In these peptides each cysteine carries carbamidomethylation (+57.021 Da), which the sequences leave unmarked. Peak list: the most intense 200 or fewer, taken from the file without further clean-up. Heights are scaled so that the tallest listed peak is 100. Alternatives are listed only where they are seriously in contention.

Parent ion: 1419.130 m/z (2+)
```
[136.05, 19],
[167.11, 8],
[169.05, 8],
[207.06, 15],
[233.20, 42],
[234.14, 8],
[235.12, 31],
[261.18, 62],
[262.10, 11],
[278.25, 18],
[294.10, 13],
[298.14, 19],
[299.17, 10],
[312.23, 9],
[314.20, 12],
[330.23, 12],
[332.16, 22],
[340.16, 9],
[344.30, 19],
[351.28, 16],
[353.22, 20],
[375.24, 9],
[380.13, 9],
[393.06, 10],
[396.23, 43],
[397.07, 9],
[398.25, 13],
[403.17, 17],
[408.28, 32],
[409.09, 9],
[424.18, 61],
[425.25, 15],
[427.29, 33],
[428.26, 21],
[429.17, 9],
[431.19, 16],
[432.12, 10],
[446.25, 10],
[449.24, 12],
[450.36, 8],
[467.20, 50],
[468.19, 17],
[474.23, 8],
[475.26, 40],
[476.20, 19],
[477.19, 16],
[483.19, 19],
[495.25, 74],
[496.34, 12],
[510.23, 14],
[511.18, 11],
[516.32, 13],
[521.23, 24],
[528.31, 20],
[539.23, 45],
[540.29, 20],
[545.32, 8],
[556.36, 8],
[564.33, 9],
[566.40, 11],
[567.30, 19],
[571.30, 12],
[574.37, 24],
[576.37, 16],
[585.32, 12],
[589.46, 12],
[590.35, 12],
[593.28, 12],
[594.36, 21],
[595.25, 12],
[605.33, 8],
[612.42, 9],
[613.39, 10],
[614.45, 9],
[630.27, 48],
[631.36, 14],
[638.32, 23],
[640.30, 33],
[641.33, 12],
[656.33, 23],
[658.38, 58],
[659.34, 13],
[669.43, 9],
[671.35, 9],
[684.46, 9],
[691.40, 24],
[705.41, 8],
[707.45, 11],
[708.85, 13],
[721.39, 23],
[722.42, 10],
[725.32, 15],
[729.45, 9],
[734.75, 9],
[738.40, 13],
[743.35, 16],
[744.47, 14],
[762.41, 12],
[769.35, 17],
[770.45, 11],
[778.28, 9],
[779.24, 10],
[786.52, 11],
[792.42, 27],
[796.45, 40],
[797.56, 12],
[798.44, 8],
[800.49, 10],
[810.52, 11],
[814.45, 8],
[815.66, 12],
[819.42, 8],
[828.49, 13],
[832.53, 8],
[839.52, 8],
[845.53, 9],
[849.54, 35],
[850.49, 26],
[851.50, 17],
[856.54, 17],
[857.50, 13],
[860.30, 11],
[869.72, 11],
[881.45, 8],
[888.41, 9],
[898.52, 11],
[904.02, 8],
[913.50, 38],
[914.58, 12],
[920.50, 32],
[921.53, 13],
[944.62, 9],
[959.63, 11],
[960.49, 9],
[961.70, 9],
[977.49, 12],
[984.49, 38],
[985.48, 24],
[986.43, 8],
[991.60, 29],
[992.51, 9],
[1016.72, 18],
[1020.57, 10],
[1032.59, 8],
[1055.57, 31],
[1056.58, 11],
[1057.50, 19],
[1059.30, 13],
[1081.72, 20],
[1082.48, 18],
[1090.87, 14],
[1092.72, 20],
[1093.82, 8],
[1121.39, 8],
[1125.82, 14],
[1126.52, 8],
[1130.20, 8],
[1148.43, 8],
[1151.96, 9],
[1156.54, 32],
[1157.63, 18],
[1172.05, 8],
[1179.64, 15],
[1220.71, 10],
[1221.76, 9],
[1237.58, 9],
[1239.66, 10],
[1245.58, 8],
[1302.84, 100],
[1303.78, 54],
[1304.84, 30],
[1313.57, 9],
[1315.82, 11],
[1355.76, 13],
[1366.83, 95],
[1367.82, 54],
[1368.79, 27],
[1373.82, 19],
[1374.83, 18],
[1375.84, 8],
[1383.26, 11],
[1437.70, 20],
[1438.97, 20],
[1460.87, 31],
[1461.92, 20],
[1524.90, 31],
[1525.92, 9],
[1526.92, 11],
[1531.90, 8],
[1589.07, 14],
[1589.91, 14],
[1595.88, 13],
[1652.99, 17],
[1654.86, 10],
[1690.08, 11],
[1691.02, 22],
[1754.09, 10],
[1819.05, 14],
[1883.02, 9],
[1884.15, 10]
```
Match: M(+15.99)SPYYPAEETGASAPLTAAGSMVMGGM(+15.99)K
Confidence in the match: 95%
Next best: none
Mods: oxidation on M1 and oxidation on M27; Elemental formula: C120H189N29O42S4; Monoisotopic mass: 2836.2428 Da; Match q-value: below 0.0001; Protein match: Glideosome-associated protein with multiple-membrane spans GAPM3 (TGME49_271970, S8G9V3); Location: 276-303; Organism: Toxoplasma gondii
Fragment annotation: y3 351.28, y4 408.28, y5 539.23, y6 638.32, y7 769.35, y8 856.54, y9 913.50, y10 984.49, y11 1055.57, y12 1156.54, y14 1366.83, y15 1437.70, y16 1524.90, y17 1595.88, y18 1652.99, y20 1883.02, y24^2+ 1172.05, b2 235.12, b3 332.16, b4 495.25, b5 658.38, b12 1313.57, b3-H2O 314.20, b5-H2O 640.30, a2 207.06, imm(Y) 136.05, y4 isotope 409.09, b4 isotope 496.34, y5 isotope 540.29, b5-H2O isotope 641.33, b5 isotope 659.34, y9 isotope 914.58, y10 isotope 985.48, y11 isotope 1056.58, y12 isotope 1157.63, y14 isotope 1367.82, y16 isotope 1525.92, y20 isotope 1884.15

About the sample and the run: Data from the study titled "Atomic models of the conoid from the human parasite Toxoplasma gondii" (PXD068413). Organism(s): Toxoplasma gondii. Proteins were digested with trypsin. Measured on Orbitrap Eclipse. Expect fragment mass errors of up to 0.5 m/z.